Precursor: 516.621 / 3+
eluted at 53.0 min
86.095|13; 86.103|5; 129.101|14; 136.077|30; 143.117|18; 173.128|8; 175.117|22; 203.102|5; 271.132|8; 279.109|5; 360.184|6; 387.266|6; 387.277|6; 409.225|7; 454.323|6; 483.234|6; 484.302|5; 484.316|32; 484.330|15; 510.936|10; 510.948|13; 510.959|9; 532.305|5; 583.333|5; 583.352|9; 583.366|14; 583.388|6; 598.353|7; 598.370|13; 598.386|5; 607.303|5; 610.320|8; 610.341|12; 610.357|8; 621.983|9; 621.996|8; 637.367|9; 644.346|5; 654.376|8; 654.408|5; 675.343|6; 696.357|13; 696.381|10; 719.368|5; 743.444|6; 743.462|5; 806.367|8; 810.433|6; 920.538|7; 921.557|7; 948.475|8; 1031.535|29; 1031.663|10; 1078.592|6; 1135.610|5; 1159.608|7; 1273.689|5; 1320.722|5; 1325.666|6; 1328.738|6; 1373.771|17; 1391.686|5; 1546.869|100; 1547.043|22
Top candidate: RAILEAASGYRGQR, 90%
PTMs: none
Chemical formula: C65H110N24O20
Theoretical neutral mass: 1546.8328 Da
Explained intensity: 19%
Bonds covered: 4 of 13
Protein: Large ribosomal subunit protein bL20 (rplT, A0A2U8NV05)
Position in protein: 15-28
Neutral mass: 1546.841 Da
Residues whose order the peaks leave open: I3-E5, A6-Q13
Peak annotations: imm L/I 86.095; imm Y 136.077; y1 175.117; y6-NH3^2+ 360.184; parent-NH3^3+ 510.948; b5 583.352; b6-NH3 637.367; y13^2+ 696.381; y6-NH3 719.368; y9-NH3 948.475; y12 1320.722

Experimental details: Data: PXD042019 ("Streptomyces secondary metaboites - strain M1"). Source species: Streptomyces globisporus. Sample conditions: strain: M1 (rhizosphere isolate); material: mycelium (intracellular proteins); time: 3 days; extract: tryptic/Lys-C peptides of TCA-precipitated protein. The protein sample was treated with trypsin for digestion. Instrument for these spectra: TripleTOF 5600.